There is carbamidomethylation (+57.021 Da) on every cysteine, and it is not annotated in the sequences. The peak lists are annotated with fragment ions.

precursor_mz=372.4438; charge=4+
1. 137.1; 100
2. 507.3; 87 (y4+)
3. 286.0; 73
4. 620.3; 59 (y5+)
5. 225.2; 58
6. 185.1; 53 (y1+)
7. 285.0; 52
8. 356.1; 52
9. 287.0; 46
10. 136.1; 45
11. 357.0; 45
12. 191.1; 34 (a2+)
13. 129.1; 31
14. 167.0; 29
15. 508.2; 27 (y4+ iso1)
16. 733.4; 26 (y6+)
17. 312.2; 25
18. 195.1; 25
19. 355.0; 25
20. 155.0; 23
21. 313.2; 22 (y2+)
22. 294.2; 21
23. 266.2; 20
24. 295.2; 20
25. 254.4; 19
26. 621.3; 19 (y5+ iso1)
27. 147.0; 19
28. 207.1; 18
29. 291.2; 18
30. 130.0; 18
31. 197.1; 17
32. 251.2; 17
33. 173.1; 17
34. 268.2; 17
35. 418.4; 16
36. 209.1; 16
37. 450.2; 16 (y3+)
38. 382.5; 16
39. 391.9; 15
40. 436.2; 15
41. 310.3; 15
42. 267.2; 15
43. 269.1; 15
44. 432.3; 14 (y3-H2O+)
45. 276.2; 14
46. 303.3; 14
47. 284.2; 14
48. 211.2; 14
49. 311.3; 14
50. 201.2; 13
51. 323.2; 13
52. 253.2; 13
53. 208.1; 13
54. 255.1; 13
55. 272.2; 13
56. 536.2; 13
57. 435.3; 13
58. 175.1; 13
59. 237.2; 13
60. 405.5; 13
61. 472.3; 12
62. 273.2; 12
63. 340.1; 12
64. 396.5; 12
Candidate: AFSHSSHLIGHQR(+10)
Estimated confidence: high, 99%
Elemental formula: C58[13C]6H97N19[15N]4O18 | Error: -0.2 ppm | Intensity explained: 22% | Source protein: Zinc finger protein with KRAB and SCAN domains 8 (ZKSCAN8, Q15776) | Residues: 442-454 | Organism: Homo sapiens | Residues the ladder does not order: A1-H7

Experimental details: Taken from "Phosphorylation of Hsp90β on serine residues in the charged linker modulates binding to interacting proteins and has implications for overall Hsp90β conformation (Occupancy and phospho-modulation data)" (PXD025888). The sample was taken from Homo sapiens. The instrument was Orbitrap Fusion. Fragments were measured at unit resolution, so match them within 0.5 m/z.